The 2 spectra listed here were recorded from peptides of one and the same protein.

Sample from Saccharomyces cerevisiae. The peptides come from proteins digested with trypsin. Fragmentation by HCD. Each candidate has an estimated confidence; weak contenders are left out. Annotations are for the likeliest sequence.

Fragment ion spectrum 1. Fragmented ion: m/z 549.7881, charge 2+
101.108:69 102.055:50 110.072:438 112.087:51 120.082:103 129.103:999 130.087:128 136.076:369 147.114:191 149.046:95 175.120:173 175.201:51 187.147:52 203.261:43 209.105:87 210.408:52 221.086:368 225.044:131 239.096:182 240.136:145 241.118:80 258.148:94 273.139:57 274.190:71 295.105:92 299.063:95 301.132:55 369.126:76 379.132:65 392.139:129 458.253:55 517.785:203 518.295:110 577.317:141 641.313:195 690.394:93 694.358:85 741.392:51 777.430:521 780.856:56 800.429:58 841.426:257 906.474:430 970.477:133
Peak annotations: y1 at 175.120, y5 at 641.313, y7 at 841.426, y8 at 970.477, b2 at 258.148, b4 at 458.253, b7 at 777.430, y5-CH4SO at 577.317, y6-CH4SO at 690.394, y8-CH4SO at 906.474, b2-H2O at 240.136, b2-NH3 at 241.118, a1 at 101.108, precursor-CH4SO 2+ at 517.785, immonium E at 102.055, immonium R-NH3 at 112.087, immonium F at 120.082
Top hit: KESLFTAM[Oxidation]R
Posterior probability: 0.98
Alternative assignments: nothing close

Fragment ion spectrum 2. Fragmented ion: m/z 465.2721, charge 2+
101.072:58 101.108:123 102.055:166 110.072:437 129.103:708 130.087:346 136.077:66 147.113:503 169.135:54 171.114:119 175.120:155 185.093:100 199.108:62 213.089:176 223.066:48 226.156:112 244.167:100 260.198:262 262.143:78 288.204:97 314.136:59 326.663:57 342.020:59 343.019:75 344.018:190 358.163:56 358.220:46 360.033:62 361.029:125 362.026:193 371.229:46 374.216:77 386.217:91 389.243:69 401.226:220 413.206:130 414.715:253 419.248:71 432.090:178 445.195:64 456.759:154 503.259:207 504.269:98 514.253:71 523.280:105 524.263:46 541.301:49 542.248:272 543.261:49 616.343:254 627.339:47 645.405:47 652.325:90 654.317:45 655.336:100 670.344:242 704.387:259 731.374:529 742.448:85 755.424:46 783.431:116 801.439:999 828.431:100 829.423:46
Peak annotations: y1 at 147.113, y2 at 260.198, y3 at 389.243, y4 at 504.269, y6 at 704.387, y7 at 801.439, y7 2+ at 401.226, b2 at 226.156, b5 at 541.301, b6 at 670.344, b7 at 783.431, y1-H2O at 129.103, y1-NH3 at 130.087, y3-H2O at 371.229, a1 at 101.108, precursor-NH3 2+ at 456.759, internal LDE at 358.163, internal PSLD at 413.206, internal SLDE at 445.195, internal PSLDE at 542.248, internal PSLDEI at 655.336, immonium E at 102.055
Top hit: KPSLDEIK
Posterior probability: 0.99
Alternative assignments: nothing close
Likely co-fragmented peptide: TPDLEQAR (2+, m/z 465.24): y1 at 175.120, b2 at 199.108, b3 at 314.136, y3 at 374.216, y4 at 503.259, y5 at 616.343, y6 at 731.374, y7 at 828.431

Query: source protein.
Cytochrome B pre-mRNA-processing protein 6 (CBP6, P07253).

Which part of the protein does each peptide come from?
KPSLDEIK (60-67), KESLFTAMR (148-156).

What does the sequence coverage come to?
Of the 162 residues in the protein, the peptides cover 17, or 10%.